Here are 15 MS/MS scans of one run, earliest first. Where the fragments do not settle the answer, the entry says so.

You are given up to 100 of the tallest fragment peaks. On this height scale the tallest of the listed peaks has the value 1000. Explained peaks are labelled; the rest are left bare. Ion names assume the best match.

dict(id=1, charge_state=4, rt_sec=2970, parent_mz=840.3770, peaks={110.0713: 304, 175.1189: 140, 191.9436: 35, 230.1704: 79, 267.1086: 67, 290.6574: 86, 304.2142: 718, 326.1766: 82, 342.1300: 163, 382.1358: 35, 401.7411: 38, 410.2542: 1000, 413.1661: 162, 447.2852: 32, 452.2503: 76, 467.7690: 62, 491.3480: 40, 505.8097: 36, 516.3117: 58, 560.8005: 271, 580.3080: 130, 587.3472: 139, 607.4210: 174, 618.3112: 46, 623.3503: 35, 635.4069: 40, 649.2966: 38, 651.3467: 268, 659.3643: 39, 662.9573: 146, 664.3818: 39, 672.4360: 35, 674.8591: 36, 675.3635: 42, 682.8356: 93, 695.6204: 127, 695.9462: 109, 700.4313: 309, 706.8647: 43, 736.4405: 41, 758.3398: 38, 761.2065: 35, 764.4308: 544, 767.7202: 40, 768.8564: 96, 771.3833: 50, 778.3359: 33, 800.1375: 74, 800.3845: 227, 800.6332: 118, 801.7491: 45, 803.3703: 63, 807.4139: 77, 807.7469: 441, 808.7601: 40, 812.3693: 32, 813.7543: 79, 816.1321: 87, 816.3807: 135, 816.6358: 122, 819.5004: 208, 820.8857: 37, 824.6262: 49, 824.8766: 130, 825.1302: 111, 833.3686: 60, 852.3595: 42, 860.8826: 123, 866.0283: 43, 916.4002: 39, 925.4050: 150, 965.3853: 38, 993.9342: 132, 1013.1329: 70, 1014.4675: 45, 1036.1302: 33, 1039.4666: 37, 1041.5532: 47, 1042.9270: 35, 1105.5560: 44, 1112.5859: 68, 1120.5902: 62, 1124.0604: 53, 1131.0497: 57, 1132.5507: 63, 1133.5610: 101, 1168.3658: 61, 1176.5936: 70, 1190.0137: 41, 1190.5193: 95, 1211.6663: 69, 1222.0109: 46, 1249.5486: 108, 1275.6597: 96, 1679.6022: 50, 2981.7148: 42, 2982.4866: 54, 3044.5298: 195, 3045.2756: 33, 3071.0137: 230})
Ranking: unidentified

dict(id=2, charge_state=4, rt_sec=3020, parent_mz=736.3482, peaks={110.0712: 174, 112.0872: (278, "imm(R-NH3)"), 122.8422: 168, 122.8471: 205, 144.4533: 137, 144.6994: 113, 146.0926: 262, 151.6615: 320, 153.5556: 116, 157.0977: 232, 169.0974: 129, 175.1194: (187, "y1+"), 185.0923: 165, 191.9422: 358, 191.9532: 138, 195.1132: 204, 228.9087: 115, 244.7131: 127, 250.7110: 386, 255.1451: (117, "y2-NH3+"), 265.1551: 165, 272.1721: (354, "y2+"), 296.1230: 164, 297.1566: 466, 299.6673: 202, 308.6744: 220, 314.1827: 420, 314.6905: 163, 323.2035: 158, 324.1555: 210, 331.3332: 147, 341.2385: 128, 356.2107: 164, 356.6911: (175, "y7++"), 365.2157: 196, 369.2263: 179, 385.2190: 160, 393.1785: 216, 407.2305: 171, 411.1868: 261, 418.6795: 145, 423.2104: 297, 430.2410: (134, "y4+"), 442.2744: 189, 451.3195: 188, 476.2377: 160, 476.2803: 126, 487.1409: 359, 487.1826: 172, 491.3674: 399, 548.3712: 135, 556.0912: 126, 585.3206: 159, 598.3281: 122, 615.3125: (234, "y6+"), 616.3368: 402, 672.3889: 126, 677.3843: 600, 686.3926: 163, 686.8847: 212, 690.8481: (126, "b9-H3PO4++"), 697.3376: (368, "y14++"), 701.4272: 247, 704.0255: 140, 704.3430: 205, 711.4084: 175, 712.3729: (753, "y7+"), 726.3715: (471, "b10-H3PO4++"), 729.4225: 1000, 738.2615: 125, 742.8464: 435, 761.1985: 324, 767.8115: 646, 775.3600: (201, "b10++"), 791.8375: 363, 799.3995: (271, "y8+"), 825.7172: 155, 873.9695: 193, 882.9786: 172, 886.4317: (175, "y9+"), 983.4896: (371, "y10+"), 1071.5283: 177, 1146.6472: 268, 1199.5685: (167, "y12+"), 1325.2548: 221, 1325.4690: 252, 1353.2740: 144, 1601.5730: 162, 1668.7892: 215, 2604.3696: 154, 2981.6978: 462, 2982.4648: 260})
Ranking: {"(+304.21)-RELS(+79.97)RS(+79.97)GDLAPPESPSSPGQASPR": "90%"}
Monoisotopic mass: 2941.3657 Da | Taxon: Mus musculus

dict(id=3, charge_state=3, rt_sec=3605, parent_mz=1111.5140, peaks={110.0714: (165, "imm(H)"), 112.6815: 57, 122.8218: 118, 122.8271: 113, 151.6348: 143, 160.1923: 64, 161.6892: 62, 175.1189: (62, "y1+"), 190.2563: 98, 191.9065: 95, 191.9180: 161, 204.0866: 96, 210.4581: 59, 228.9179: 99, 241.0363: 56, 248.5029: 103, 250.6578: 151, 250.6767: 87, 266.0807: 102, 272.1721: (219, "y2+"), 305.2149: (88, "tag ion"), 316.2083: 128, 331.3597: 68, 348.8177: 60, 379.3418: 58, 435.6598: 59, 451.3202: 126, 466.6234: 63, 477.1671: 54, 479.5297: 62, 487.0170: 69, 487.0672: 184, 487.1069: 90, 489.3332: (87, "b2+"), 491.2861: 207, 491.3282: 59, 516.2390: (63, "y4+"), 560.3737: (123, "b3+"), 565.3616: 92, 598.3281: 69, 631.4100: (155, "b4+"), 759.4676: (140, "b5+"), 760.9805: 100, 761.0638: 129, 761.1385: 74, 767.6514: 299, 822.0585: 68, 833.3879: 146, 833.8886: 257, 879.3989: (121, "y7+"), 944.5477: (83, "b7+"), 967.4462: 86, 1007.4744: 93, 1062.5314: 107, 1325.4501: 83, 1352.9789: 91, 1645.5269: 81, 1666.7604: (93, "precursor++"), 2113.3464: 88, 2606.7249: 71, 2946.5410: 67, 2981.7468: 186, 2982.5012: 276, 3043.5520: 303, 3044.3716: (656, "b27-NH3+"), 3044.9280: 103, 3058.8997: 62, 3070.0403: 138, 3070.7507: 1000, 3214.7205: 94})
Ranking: {"(+304.21)-LAAAQGQTSQGPTQDGGALETS(+79.97)PHEDEPR": "50%", "(+304.21)-LAAAQGQTS(+79.97)QGPTQDGGALETSPHEDEPR": "15%", "(+304.21)-LAAAQGQT(+79.97)SQGPTQDGGALETSPHEDEPR": "10%", "(+304.21)-LAAAQGQTSQGPTQDGGALET(+79.97)SPHEDEPR": "5%"}
Taxon: Mus musculus

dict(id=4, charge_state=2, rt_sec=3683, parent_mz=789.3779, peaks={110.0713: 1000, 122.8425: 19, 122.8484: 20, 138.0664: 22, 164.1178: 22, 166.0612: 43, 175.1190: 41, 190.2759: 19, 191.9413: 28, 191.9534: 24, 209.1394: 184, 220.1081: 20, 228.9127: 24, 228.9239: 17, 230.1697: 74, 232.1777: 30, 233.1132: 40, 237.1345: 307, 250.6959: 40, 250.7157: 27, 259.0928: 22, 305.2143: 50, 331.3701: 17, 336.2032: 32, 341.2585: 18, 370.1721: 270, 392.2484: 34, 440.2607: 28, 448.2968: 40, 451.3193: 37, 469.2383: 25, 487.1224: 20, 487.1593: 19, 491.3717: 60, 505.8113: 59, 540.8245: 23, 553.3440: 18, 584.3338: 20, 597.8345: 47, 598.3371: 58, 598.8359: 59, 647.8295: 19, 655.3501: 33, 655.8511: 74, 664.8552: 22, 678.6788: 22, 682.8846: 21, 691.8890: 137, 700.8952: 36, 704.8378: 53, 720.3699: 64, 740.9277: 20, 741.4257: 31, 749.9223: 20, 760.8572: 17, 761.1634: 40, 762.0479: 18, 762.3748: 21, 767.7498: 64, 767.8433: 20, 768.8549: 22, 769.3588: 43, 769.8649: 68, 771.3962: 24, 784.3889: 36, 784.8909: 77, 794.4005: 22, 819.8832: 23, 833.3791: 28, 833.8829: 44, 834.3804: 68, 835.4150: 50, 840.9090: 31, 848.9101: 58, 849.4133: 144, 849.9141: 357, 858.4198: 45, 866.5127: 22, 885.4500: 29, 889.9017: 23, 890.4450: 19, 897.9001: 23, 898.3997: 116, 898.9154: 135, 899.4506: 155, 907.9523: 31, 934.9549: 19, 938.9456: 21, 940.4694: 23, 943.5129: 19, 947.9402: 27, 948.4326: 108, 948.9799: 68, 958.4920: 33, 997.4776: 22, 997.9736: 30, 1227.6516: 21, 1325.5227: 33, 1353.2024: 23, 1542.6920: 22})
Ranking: unidentified

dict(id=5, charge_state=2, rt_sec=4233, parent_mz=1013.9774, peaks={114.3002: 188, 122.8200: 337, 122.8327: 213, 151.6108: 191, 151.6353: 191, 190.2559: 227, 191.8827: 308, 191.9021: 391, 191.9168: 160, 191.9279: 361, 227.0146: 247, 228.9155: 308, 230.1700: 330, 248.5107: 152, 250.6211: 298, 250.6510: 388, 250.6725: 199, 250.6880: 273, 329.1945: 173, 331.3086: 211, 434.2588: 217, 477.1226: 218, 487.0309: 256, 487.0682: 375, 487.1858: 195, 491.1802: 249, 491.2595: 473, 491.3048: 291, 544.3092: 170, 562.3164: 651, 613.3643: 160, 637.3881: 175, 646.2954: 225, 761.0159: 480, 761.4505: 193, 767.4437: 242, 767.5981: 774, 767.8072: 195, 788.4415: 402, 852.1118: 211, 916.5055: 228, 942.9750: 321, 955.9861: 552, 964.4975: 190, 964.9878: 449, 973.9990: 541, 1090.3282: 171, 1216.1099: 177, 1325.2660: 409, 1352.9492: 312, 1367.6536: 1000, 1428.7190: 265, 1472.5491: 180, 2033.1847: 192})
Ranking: unidentified

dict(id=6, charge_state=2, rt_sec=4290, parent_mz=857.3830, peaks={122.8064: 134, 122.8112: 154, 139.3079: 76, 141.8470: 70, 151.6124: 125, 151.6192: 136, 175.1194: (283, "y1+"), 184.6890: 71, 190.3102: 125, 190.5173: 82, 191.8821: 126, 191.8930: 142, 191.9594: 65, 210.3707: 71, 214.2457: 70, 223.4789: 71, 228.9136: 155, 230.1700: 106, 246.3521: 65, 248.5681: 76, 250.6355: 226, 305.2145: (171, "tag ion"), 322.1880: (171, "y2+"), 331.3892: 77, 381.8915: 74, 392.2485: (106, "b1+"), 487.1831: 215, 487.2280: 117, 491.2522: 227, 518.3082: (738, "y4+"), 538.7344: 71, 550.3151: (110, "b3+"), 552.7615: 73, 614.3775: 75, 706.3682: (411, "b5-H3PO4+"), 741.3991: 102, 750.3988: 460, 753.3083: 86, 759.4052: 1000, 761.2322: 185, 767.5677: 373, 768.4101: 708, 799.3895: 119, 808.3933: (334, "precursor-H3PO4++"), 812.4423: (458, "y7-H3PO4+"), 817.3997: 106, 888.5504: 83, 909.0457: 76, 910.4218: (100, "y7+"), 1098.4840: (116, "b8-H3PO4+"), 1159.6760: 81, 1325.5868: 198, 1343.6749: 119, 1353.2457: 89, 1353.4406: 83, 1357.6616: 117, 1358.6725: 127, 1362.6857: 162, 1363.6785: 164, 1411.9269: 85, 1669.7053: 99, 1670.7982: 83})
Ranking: {"(+304.21)-SGTSS(+79.97)PQS(+79.97)PVFR": "75%", "(+304.21)-SGTS(+79.97)SPQS(+79.97)PVFR": "5%"}

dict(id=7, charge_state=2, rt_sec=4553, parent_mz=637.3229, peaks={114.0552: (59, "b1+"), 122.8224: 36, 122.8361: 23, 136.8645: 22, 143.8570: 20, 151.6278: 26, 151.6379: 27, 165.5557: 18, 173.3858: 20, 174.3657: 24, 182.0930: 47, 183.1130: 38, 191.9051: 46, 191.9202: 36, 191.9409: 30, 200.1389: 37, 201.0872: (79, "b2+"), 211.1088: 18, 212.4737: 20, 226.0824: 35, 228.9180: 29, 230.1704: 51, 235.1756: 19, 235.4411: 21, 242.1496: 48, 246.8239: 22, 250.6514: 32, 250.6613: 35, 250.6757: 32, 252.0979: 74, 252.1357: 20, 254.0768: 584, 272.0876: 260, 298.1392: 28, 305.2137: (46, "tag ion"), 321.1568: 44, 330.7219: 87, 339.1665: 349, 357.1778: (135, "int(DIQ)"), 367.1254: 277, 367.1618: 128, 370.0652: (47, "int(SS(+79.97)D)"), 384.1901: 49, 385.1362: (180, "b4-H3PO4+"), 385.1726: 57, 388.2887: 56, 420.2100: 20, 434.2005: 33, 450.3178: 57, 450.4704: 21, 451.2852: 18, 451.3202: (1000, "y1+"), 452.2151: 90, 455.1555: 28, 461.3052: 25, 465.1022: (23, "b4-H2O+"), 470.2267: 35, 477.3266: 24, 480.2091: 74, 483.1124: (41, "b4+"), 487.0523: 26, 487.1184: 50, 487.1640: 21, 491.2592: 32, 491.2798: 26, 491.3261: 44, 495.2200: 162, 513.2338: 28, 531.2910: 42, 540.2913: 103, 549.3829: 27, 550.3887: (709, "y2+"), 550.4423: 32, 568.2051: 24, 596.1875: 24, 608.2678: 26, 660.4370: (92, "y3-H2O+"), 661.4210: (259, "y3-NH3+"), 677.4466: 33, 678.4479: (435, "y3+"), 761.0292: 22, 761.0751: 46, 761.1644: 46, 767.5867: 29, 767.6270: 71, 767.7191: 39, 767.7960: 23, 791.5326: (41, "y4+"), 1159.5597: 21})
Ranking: {"(+42.01)-ASS(+79.97)DIQVK(+304.21)": "95%"}
Monoisotopic mass: 1272.6287 Da | Taxon: Mus musculus

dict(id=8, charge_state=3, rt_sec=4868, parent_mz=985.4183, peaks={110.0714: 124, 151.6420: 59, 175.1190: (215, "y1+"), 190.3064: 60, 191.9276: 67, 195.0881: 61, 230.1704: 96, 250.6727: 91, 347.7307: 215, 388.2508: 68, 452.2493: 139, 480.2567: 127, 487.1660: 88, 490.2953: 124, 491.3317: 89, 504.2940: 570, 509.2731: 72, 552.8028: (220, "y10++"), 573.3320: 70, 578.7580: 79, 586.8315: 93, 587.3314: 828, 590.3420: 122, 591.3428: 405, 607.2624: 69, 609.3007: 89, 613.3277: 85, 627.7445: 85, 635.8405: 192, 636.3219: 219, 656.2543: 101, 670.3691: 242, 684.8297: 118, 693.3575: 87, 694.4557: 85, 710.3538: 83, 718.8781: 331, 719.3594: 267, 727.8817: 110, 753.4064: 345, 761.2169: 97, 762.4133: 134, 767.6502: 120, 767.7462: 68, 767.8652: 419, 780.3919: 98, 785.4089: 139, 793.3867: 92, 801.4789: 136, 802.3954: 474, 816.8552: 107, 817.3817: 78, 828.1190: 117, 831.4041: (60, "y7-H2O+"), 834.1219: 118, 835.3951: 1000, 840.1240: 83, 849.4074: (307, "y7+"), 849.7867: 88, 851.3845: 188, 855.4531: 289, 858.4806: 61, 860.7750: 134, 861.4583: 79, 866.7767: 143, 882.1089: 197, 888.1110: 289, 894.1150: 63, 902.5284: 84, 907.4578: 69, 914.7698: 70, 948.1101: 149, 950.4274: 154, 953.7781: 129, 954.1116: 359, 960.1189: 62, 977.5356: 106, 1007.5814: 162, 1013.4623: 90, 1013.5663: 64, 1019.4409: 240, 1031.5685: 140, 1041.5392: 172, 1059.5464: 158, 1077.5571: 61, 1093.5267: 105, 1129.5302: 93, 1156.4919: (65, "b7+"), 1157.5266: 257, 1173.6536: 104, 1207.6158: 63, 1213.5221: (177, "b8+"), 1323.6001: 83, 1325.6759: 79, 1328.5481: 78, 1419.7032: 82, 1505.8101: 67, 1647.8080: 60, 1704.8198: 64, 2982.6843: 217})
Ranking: {"(+304.21)-SM(+15.99)SWC(+57.02)PSGVQY(+79.97)S(+79.97)AALNADFNIR": "20%", "(+304.21)-PTNY(+79.97)SERYSEEEQHEEEEER": "15%"}

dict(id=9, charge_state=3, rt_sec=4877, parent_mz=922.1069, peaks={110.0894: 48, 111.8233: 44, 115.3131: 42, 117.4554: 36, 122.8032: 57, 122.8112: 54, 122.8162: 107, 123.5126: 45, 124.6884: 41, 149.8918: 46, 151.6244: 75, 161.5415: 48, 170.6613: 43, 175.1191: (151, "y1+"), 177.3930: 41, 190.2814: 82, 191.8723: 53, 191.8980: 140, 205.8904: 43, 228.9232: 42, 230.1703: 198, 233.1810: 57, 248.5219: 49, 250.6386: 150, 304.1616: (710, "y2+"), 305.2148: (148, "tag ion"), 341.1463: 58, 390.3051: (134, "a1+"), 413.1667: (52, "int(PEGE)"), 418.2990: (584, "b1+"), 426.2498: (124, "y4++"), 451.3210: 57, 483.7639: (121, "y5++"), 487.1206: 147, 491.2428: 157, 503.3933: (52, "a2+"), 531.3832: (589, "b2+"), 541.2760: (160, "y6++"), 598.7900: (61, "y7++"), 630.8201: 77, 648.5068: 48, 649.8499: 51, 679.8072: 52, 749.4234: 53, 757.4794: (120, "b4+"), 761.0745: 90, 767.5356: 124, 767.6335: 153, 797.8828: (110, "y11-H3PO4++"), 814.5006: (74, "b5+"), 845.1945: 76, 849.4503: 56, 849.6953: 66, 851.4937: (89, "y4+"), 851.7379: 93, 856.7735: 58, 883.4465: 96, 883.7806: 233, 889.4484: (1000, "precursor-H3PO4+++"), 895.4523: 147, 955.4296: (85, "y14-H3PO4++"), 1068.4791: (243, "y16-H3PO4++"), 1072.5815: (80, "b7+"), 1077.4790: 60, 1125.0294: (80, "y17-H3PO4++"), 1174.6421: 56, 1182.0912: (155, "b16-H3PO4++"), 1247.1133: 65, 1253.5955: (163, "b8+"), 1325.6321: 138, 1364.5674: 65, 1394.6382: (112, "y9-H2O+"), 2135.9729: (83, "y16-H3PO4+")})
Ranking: {"(+304.21)-LLPEGEET(+79.97)VESDDDK(+304.21)DER": "50%", "(+304.21)-LLPEGEETVES(+79.97)DDDK(+304.21)DER": "50%"}
Taxon: Mus musculus

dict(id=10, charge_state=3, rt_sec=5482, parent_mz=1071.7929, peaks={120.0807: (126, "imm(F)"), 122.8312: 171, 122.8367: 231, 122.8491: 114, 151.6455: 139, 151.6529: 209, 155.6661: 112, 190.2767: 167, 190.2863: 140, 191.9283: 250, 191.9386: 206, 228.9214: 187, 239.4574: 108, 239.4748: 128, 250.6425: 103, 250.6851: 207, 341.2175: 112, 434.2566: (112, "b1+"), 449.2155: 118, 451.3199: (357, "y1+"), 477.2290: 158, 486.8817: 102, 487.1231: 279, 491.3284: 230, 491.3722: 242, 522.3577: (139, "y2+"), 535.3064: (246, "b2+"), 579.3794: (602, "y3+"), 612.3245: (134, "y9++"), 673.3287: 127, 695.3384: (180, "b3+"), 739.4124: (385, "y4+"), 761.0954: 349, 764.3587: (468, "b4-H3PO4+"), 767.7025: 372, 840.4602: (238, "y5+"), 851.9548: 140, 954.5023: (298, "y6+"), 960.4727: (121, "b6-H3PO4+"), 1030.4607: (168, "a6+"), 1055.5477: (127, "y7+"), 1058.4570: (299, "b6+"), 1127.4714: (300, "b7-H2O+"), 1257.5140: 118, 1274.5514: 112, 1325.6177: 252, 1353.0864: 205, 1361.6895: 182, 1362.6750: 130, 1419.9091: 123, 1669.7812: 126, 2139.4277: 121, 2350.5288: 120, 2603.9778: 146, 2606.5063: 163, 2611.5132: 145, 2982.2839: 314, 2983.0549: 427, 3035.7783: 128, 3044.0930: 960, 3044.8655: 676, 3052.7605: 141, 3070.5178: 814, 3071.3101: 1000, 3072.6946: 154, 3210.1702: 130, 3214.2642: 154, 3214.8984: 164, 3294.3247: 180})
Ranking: {"(+304.21)-ETC(+57.02)S(+79.97)PVSEGEEFSS(+79.97)PATNTC(+57.02)GAK(+304.21)": "65%", "(+304.21)-ETC(+57.02)S(+79.97)PVSEGEEFS(+79.97)SPATNTC(+57.02)GAK(+304.21)": "25%"}
Taxon: Mus musculus

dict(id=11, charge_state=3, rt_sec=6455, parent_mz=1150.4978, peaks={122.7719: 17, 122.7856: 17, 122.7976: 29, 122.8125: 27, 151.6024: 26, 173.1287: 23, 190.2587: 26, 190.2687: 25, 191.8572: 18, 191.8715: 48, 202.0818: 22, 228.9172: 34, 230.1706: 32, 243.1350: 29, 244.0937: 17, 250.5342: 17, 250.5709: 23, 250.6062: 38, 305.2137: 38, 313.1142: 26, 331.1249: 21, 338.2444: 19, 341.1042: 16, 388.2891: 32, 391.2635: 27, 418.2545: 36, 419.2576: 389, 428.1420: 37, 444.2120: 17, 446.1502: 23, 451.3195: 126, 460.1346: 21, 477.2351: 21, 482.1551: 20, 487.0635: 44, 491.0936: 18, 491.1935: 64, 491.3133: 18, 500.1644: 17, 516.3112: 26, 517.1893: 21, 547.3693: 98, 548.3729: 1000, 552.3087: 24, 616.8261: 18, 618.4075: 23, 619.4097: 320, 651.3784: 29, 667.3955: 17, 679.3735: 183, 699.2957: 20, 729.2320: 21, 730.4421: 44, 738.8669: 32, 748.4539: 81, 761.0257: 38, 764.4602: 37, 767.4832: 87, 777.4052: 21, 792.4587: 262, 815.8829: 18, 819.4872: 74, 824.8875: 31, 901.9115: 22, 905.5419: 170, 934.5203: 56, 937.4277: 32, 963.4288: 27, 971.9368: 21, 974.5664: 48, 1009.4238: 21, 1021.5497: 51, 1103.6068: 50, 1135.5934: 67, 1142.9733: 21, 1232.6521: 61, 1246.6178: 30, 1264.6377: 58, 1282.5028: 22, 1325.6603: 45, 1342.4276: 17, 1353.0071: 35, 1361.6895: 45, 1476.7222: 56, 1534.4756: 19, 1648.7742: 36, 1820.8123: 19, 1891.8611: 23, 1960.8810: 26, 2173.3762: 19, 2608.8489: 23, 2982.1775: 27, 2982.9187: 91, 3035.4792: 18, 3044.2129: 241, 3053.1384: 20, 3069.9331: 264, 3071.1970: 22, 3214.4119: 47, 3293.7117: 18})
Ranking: none found

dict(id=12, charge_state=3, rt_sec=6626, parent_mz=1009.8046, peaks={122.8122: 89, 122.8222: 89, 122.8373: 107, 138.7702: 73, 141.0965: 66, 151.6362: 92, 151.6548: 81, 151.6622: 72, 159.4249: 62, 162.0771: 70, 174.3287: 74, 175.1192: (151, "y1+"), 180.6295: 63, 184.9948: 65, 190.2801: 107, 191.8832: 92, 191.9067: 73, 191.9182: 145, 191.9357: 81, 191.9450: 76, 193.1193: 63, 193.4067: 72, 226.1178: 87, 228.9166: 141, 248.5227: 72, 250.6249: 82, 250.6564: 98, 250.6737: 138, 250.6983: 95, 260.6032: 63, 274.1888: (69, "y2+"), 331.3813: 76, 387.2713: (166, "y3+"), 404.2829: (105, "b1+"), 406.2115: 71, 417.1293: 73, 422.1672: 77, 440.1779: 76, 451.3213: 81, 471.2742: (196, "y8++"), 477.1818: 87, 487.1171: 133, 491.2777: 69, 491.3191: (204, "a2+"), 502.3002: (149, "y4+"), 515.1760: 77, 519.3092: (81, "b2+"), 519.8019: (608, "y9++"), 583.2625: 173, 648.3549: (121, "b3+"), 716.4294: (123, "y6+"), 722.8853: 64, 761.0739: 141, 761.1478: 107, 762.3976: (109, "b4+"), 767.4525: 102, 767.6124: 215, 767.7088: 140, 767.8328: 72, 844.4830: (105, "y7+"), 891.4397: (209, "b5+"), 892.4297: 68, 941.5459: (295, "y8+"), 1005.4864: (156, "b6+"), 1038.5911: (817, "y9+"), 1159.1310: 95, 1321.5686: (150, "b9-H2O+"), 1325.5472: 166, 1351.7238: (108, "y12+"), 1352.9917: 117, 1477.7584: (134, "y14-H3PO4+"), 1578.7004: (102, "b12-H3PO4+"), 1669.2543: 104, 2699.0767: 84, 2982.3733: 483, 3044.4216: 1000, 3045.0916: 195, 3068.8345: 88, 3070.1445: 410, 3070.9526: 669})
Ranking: {"(+304.21)-VDENENC(+57.02)SSLGS(+79.97)PSEPPQTLDLVR": "90%", "(+304.21)-VDENENC(+57.02)S(+79.97)SLGSPSEPPQTLDLVR": "5%"}
Monoisotopic mass: 3026.3865 Da | Taxon: Mus musculus

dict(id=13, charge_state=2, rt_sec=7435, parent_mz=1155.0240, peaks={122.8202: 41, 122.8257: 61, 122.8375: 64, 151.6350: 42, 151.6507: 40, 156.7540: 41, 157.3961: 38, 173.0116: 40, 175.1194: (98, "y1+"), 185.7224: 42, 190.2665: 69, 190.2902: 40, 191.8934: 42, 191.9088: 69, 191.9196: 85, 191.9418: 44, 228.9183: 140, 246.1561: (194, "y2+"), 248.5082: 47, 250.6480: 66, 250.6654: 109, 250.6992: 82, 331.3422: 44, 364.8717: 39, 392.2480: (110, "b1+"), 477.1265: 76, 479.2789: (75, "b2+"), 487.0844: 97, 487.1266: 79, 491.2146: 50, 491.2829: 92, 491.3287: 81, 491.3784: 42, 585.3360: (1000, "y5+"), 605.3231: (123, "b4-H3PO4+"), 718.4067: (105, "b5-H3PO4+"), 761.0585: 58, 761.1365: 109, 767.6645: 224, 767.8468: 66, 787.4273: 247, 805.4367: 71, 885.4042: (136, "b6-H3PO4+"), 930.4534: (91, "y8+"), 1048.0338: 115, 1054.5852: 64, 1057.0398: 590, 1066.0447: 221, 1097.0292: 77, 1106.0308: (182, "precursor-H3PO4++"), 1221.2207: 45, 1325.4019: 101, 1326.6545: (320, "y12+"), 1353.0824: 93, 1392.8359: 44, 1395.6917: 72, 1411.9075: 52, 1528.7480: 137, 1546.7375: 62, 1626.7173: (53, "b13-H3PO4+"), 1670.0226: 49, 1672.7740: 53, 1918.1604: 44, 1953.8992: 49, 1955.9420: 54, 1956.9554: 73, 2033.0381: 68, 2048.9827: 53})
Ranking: {"(+304.21)-SSGS(+79.97)LS(+79.97)PGLETEDPLEAR": "95%"}
Monoisotopic mass: 2308.0198 Da | Taxon: Mus musculus

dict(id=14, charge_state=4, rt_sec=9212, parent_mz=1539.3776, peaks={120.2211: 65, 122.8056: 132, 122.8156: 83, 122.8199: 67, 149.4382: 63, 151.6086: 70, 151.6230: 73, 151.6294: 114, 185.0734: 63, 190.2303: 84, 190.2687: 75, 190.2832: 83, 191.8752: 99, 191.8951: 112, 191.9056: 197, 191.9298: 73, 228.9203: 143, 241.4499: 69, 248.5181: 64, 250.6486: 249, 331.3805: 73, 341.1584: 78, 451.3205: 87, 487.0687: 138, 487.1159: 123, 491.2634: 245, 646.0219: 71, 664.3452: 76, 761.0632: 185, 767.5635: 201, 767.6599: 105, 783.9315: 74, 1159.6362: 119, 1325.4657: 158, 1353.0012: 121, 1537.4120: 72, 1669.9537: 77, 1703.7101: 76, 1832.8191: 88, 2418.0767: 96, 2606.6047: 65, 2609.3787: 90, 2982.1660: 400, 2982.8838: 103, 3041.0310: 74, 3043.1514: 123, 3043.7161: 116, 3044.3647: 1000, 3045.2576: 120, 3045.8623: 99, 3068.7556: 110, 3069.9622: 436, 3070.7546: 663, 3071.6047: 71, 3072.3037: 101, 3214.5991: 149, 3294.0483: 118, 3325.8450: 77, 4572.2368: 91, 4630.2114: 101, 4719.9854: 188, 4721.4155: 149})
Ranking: unknown

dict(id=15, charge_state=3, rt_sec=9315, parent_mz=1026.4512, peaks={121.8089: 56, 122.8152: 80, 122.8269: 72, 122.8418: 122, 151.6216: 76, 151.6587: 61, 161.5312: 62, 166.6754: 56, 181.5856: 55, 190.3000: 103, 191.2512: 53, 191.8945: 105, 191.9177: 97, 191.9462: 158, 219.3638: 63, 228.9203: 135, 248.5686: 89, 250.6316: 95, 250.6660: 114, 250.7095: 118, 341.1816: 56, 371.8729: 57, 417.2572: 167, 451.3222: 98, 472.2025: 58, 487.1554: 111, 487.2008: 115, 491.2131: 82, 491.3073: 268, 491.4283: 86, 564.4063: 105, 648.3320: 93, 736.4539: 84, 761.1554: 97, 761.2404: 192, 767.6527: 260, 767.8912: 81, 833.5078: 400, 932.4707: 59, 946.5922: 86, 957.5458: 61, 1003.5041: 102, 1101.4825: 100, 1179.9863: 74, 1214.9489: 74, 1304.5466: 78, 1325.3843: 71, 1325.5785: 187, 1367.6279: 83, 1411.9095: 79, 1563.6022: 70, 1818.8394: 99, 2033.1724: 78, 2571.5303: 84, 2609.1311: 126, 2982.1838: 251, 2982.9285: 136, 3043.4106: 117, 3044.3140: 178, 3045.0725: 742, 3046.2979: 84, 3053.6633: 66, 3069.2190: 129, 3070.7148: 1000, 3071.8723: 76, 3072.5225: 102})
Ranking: unknown

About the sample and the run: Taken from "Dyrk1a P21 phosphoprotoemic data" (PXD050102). Species: Mus musculus. The sample: material: whole brain; time: postnatal day 21; extract: phosphopeptide immunoaffinity enrichment. Proteins were cut into peptides with trypsin. MS instrument: Orbitrap Fusion | fragmentation: HCD.